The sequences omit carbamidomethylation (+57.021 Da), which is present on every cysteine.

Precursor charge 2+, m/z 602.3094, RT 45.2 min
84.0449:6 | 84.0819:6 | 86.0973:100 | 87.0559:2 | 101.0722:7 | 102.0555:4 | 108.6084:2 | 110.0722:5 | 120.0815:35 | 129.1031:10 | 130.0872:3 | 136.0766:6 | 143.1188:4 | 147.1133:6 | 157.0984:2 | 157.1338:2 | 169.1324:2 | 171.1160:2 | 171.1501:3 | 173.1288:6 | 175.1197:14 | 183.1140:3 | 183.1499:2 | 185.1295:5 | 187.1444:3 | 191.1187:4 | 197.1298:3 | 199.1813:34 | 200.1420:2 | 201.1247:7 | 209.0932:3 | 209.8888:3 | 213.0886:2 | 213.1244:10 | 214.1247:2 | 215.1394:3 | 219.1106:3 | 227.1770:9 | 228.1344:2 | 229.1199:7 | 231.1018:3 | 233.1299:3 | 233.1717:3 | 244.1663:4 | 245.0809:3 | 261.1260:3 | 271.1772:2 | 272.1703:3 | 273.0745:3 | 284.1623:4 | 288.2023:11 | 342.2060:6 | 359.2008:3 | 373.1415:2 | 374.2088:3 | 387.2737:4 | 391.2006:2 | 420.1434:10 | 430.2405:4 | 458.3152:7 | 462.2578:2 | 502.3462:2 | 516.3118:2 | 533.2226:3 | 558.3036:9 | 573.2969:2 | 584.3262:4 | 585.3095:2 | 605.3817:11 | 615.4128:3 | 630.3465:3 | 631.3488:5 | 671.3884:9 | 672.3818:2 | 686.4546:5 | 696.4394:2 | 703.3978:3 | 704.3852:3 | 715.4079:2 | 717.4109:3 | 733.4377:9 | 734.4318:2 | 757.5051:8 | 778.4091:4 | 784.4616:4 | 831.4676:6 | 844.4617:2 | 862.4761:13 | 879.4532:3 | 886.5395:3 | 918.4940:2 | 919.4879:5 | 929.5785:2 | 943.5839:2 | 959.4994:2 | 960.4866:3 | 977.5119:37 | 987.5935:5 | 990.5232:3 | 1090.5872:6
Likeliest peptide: (fo)-DEFLIQASPR, 70%
Fragment matches: 86.0973 -> L/I immonium; 120.0815 -> F immonium; 175.1197 -> y1; 420.1434 -> b3; 558.3036 -> y5; 671.3884 -> y6; 101.0722 -> Q immonium; 84.0449 -> E-H2O immonium; 784.4616 -> y7; 102.0555 -> E immonium; 430.2405 -> y4; 273.0745 -> b2; 272.1703 -> y2; 533.2226 -> b4; 359.2008 -> y3; 245.0809 -> a2

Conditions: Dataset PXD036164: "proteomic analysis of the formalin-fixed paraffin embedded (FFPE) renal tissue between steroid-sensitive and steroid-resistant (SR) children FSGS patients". Organism of origin: Homo sapiens. Sample conditions: material: kidney biopsy, formalin-fixed paraffin-embedded; clinical group: focal segmental glomerulosclerosis (children). Enzyme used for proteolysis: trypsin. MS/MS on Q Exactive HF, fragmentation by HCD.